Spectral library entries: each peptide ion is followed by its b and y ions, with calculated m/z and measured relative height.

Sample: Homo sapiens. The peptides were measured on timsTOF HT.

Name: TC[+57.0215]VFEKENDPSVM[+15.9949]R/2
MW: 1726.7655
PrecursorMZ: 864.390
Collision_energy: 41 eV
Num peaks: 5
605.308 987 y5
1091.515 456 y9
1123.472 542 b9
1220.558 999 y10
1367.626 481 y11

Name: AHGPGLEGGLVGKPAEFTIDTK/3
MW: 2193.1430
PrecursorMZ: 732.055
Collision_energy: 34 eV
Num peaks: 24
209.103 999 b2
266.125 174 b3
445.230 765 b10^2
511.264 333 y9^2
533.283 393 b6
575.311 462 y10^2
587.322 636 b13^2
603.822 507 y11^2
635.849 731 b14^2
653.356 343 y12^2
719.347 229 b8
776.369 239 b9
809.423 259 b17^2
853.430 398 y7
889.453 318 b10
916.489 532 b19^2
916.494 184 y18^2
965.020 219 y19^2
974.002 393 b20^2
988.521 229 b11
993.531 477 y20^2
1021.520 219 y9
1024.526 368 b21^2
1045.542 169 b12

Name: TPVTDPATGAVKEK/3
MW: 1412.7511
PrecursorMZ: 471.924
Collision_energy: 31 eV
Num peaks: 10
276.155 999 y2
404.250 250 y3
450.761 594 y9^2
514.251 857 b5
574.356 283 y5
631.377 452 y6
682.341 331 b7
732.425 149 y7
803.462 594 y8
840.410 446 b9

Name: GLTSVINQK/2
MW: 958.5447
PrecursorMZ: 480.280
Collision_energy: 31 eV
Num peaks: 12
272.160 401 b3
275.171 523 y2
359.193 438 b4
389.214 684 y3
458.261 406 b5
502.298 807 y4
571.345 256 b6
601.367 465 y5
685.388 374 b7
688.399 283 y6
789.446 999 y7
813.446 443 b8

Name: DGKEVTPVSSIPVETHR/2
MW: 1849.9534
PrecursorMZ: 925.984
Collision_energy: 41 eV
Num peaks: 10
430.193 826 b4
529.262 480 b5
542.268 442 y4
630.309 317 b6
738.389 643 y6
1000.495 999 b10
1025.537 384 y9
1113.579 596 b11
1124.606 250 y10
1221.659 999 y11

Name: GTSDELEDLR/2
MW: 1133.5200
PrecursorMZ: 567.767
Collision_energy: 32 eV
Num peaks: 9
288.203 312 y2
361.135 999 b4
403.230 493 y3
490.178 978 b5
532.273 416 y4
645.357 541 y5
774.399 943 y6
889.426 659 y7
976.458 638 y8

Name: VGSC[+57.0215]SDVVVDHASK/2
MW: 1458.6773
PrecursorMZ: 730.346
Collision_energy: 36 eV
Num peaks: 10
404.160 906 b4
442.241 865 y4
557.268 639 y5
606.219 690 b6
656.336 999 y6
705.287 659 b7
755.405 711 y7
903.424 731 b9
1056.532 340 y10
1303.595 844 y12

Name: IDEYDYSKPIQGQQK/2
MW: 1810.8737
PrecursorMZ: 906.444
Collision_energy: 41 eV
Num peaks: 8
229.118 948 b2
358.161 538 b3
588.310 602 y5
636.251 692 b5
701.394 999 y6
798.447 730 y7
1013.574 922 y9
1176.637 397 y10

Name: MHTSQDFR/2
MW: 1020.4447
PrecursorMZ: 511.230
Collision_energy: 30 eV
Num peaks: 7
269.107 843 b2
322.187 999 y2
370.154 788 b3
652.305 495 y5
700.272 449 b6
753.353 422 y6
890.411 651 y7